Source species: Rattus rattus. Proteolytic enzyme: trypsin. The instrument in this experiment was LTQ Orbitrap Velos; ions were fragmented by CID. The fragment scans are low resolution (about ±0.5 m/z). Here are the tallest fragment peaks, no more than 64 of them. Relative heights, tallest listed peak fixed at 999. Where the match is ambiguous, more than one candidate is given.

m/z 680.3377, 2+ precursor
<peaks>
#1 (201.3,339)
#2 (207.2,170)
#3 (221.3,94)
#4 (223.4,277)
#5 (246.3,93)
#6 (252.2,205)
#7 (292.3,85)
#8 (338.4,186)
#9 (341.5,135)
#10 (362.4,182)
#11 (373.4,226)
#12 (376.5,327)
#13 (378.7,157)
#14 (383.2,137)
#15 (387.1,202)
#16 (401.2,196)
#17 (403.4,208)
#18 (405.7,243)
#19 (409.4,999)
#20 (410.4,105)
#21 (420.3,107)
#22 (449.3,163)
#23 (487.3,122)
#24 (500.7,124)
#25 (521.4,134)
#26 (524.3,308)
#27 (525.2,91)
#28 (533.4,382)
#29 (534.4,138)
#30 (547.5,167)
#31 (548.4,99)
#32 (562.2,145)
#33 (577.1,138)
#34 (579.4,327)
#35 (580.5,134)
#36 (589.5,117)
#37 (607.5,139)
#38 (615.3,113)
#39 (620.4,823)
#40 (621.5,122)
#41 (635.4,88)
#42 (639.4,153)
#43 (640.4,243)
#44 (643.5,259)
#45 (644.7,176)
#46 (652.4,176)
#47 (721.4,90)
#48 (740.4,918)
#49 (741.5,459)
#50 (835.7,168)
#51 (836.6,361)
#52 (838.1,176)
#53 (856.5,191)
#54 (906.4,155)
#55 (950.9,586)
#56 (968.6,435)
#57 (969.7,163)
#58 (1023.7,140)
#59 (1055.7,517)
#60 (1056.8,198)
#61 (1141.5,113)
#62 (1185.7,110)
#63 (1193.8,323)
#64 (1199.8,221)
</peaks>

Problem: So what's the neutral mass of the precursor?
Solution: 1358.661 Da, the result of (m/z minus 1.00728) times 2.

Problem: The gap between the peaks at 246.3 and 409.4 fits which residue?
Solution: A difference of 163.1 is observed; it matches tyrosine (Y), residue mass 163.1.

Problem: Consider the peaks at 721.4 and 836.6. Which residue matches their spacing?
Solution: Observed difference: 115.2. Matching residue: aspartate (D). Residue mass: 115.0.

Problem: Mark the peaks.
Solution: y2 246.3, y3 409.4, y3 isotope 410.4, b2-H2O 487.3, y4 524.3, y4 isotope 525.2, b3 620.4, b3 isotope 621.5, y5 639.4, b4 721.4, y6 740.4, y6 isotope 741.5, b5 836.6, y8 968.6, y8 isotope 969.7, b8 1185.7

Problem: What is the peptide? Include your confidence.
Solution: [iTRAQ8plex]-SIDTDDYAR (prob. 0.99)

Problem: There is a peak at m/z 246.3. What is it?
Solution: m/z 246.3, ion y2, the last 2 residues (AR), charge 1+.

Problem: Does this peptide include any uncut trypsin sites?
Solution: No missed cleavages.